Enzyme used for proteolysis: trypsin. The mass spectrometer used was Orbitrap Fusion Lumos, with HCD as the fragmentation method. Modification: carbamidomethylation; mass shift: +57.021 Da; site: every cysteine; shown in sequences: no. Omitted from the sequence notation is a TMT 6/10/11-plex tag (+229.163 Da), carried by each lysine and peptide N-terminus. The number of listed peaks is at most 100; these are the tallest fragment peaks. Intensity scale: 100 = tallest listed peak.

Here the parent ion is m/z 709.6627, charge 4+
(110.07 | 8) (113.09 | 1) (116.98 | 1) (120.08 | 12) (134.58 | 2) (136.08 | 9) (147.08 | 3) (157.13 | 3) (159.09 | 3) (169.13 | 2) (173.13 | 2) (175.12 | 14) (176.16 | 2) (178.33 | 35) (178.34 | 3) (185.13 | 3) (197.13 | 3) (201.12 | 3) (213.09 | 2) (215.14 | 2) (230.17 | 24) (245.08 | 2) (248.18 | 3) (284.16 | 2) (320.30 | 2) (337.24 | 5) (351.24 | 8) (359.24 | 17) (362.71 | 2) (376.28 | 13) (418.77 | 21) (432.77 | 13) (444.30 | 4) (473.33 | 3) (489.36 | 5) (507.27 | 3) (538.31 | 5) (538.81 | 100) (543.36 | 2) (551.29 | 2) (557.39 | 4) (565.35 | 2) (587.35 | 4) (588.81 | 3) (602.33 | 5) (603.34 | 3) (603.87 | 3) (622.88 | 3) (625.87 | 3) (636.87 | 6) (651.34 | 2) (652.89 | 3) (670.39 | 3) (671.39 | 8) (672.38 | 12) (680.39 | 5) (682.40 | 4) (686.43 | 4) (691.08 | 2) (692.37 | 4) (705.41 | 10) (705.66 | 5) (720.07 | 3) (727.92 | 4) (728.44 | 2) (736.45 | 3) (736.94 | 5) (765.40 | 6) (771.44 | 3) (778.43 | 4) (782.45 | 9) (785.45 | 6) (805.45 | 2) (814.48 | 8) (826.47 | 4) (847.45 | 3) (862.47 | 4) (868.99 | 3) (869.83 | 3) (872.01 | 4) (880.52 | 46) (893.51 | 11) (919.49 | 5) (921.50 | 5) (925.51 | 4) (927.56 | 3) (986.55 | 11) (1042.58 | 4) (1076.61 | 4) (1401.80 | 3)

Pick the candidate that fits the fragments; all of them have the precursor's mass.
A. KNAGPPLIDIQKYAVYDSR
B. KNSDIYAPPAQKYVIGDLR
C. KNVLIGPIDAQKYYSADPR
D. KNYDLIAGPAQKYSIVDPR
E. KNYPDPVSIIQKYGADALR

E

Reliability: confident, 99%
Annotation:
136.08	immonium Y
157.13	int(AL-CO)
169.13	int(PV-CO)
173.13	int(SI-CO)
175.12	y1
185.13	int(AL)
197.13	int(PV)
201.12	int(SI)
213.09	int(PD)
230.17	cleaved tag
284.16	int(PVS)
351.24	b2^2+
359.24	y3
432.77	b3^2+
538.81	b5^2+
587.35	y14^3+
602.33	y6
625.87	y9^2+
636.87	b7^2+
671.39	b8-H2O^2+
680.39	b8^2+
682.40	y10^2+
691.08	b12^3+
705.41	p-NH3^4+
705.66	p-NH3^4+ iso1
727.92	b9-H2O^2+
736.94	b9^2+
765.40	y7
782.45	y12^2+
826.47	b16^3+
872.01	y14-NH3^2+
880.52	y14^2+
986.55	y16^2+
1076.61	b5